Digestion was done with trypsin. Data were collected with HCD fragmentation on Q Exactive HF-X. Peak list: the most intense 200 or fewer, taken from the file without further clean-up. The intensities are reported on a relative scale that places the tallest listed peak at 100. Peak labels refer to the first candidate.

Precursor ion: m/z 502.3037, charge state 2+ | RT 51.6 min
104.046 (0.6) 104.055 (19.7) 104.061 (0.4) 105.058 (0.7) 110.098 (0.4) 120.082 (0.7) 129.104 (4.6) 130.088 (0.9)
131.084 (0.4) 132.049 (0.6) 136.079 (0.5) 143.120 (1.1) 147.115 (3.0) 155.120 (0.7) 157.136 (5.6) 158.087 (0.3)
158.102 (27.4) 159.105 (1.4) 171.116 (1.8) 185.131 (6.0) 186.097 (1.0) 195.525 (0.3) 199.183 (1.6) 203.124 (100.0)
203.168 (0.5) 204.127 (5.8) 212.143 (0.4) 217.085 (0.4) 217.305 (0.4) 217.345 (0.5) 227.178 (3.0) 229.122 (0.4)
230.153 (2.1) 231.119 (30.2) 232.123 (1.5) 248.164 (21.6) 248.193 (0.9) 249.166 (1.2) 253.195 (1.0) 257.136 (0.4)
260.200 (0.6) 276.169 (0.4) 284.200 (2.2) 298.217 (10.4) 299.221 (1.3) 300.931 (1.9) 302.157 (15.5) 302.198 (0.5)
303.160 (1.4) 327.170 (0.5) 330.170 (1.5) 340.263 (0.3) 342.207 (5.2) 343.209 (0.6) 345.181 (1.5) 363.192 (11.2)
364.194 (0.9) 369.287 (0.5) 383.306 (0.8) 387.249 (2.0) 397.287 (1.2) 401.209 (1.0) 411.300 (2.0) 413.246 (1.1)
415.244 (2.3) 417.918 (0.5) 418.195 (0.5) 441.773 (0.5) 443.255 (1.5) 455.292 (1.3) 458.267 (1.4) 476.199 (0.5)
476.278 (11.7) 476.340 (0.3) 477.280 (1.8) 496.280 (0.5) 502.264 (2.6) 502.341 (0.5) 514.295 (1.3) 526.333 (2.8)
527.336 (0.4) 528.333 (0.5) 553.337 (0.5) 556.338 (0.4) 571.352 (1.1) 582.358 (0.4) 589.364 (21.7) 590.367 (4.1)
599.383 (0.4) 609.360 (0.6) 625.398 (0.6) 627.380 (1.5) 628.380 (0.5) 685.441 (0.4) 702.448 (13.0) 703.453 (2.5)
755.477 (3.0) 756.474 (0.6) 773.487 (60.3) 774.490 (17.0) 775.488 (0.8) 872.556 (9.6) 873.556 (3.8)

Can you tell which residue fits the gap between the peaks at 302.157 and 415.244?
The spacing comes out at 113.087. That corresponds to leucine or isoleucine (L/I), residue mass 113.084.

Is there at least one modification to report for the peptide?
No, none to report.

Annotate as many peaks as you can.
{"147.115": "y1", "248.164": "y2", "363.192": "y3", "476.278": "y4", "589.364": "y5", "702.448": "y6", "773.487": "y7", "387.249": "y7++", "872.556": "y8", "231.119": "b2", "302.157": "b3", "415.244": "b4", "528.333": "b5", "129.104": "y1-H2O", "130.088": "y1-NH3", "230.153": "y2-H2O", "345.181": "y3-H2O", "458.267": "y4-H2O", "571.352": "y5-H2O", "755.477": "y7-H2O", "203.124": "a2", "143.120": "internal-VA-CO", "157.136": "internal-AI-CO", "171.116": "internal-VA", "185.131": "internal-AI", "199.183": "internal-IL-CO", "217.085": "internal-DT", "227.178": "internal-IL", "229.122": "internal-LD", "284.200": "internal-VAI", "298.217": "internal-AIL", "330.170": "internal-LDT", "340.263": "internal-ILL", "342.207": "internal-LLD", "397.287": "internal-VAIL", "411.300": "internal-AILL", "443.255": "internal-LLDT", "455.292": "internal-ILLD", "104.055": "immonium M", "105.058": "immonium M M+1", "204.127": "a2 M+1", "232.123": "b2 M+1", "249.166": "y2 M+1", "299.221": "internal-AIL M+1", "303.160": "b3 M+1", "343.209": "internal-LLD M+1", "364.194": "y3 M+1", "477.280": "y4 M+1", "590.367": "y5 M+1", "703.453": "y6 M+1", "756.474": "y7-H2O M+1", "774.490": "y7 M+1", "775.488": "y7 M+2", "873.556": "y8 M+1"}

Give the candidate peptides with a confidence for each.
MVAILLDTK
P(correct): 99%
Alternatives: none

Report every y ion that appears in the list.
y1, y2, y3, y4, y5, y6, y7 and y8.

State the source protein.
Pyruvate kinase (pyk, A0A2R8A0K1, Carnobacterium divergens), residues 60 to 68 (shared; other genes: 1).

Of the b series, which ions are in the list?
b2, b3, b4 and b5.

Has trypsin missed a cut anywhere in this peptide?
Count: 0.